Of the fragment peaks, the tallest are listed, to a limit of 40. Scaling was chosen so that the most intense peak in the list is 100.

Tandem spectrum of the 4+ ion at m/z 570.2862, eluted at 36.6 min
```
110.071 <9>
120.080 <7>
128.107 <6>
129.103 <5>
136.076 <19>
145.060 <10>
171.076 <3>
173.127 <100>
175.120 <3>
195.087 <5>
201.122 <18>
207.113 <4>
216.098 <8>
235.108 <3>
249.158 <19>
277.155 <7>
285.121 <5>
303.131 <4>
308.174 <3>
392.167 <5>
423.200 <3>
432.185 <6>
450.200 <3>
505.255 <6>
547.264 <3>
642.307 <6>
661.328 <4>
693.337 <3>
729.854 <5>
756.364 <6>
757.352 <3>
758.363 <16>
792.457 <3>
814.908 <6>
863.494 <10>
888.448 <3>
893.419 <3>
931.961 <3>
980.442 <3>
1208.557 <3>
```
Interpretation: SISGASFIGHLDLSHNHLC[Carbamidomethyl]GR (secure, 99%)
PTMs: carbamidomethylation on C19; Elemental formula: C97H152N32O30S; Monoisotopic mass: 2277.1073 Da; Precursor mass error: +3.7 ppm
Assignments:
```
110.071 <9> "imm. H"
120.080 <7> "imm. F"
128.107 <6> "?"
129.103 <5> "?"
136.076 <19> "?"
145.060 <10> "internal-SG"
171.076 <3> "?"
173.127 <100> "a2"
175.120 <3> "y1"
195.087 <5> "internal-GH"
201.122 <18> "b2"
207.113 <4> "internal-SF-28"
216.098 <8> "internal-SGA"
235.108 <3> "internal-SF"
249.158 <19> "?"
277.155 <7> "?"
285.121 <5> "?"
303.131 <4> "internal-SGAS"
308.174 <3> "internal-IGH"
392.167 <5> "y3"
423.200 <3> "internal-GHLD"
432.185 <6> "?"
450.200 <3> "?"
505.255 <6> "y4"
547.264 <3> "y9(2+)"
642.307 <6> "y5"
661.328 <4> "y11(2+)"
693.337 <3> "y19(3+)"
729.854 <5> "y12(2+)"
756.364 <6> "y6"
757.352 <3> "?"
758.363 <16> "y13(2+)"
792.457 <3> "?"
814.908 <6> "y14(2+)"
863.494 <10> "?"
888.448 <3> "y15(2+)"
893.419 <3> "y7"
931.961 <3> "y16(2+)"
980.442 <3> "y8"
1208.557 <3> "y10"
```

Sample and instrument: Sampled organism(s): Arabidopsis thaliana. The study asks how heat stress changes the nuclear proteome of Arabidopsis seedlings. Nuclei were isolated from 15-day-old Col-0 seedlings at 22 °C, after 37 °C for 4 h or 24 h, and after 24 h recovery at 22 °C, with three biological replicates each, and analysed by label-free quantification. Conditions of this sample: strain: Col-0; material: seedling nuclei; time: 15-day-old seedlings; medium: MS medium with 1% sucrose; extract: nuclear protein extract. Digestion enzyme: trypsin. Instrument for these spectra: Q Exactive Plus.